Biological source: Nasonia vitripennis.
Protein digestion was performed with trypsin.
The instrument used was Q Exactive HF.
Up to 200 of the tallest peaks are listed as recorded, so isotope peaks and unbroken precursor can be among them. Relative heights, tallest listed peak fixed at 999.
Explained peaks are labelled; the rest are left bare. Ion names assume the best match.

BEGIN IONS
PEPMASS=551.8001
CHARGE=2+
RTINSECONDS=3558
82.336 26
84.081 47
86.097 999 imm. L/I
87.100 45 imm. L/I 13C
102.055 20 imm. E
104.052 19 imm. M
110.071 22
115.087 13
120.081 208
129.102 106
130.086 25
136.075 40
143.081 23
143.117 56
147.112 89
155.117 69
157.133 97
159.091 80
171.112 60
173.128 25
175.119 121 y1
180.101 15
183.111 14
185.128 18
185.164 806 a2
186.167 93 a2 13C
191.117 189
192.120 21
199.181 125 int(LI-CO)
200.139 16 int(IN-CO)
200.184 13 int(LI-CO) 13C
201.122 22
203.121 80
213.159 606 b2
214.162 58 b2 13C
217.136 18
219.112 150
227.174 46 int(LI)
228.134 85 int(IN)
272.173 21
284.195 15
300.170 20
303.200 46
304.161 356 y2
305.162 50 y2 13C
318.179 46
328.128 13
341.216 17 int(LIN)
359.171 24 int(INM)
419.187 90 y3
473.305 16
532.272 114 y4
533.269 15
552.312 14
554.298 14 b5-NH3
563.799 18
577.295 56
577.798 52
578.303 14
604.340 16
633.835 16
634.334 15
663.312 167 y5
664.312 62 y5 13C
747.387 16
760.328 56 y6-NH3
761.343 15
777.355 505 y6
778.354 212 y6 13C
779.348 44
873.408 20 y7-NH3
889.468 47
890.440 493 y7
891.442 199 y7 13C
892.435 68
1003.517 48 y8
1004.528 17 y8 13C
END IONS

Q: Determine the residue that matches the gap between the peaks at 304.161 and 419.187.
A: For a gap of 115.026, the match is aspartate (D), with residue mass 115.027.

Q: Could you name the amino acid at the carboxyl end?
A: Arginine (R).

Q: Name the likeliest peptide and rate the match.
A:
* VLINMIDER: 99%

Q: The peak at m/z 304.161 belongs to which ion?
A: Peak at m/z 304.161, assigned y2: the last 2 residues (ER), charge 1+.

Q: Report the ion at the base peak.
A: The peak at m/z 86.097 is assigned to imm. L/I, which represents the immonium ion of leucine or isoleucine.

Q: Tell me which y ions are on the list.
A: y1, y2, y3, y4, y5, y6, y7 and y8.